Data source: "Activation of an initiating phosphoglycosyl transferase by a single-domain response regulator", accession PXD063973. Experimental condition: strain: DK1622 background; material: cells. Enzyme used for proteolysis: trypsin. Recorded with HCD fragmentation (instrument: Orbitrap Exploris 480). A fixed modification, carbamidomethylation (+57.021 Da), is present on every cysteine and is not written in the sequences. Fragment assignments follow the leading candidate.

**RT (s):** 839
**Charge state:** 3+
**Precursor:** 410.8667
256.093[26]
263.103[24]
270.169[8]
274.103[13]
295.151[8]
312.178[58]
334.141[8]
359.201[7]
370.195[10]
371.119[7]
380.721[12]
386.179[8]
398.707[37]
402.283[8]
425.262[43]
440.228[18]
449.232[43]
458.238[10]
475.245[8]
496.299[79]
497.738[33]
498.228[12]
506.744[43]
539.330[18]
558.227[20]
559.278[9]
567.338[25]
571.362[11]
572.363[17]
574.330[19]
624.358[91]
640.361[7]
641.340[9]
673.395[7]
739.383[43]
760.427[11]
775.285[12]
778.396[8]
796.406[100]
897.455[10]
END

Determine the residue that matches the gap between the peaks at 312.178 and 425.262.
Gap of 113.084 observed, consistent with residue mass 113.084 for leucine or isoleucine (L/I).

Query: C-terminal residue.
Arginine (R)

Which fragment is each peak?
DTG-H2O internal 256.093, FD internal 263.103, DTG internal 274.103, y2-NH3 295.151, y2 312.178, b3 334.141, y7++ 370.195, y8++ 398.707, y3 425.262, y9-H2O++ 440.228, y9++ 449.232, y4 496.299, y10-H2O++ 497.738, y10-NH3++ 498.228, y10++ 506.744, y5 567.338, y6 624.358, y7 739.383, y8-H2O 778.396, y8 796.406, y9 897.455

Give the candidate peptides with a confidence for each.
AFDTGDGAALHR
Match probability: 99%
Other contenders: nothing close
Likely interfering peptide: GDNALSVGDVRK, charge 3, m/z 410.89; its peaks: y3 402.283, y5 574.330, y6 673.395, y7 760.427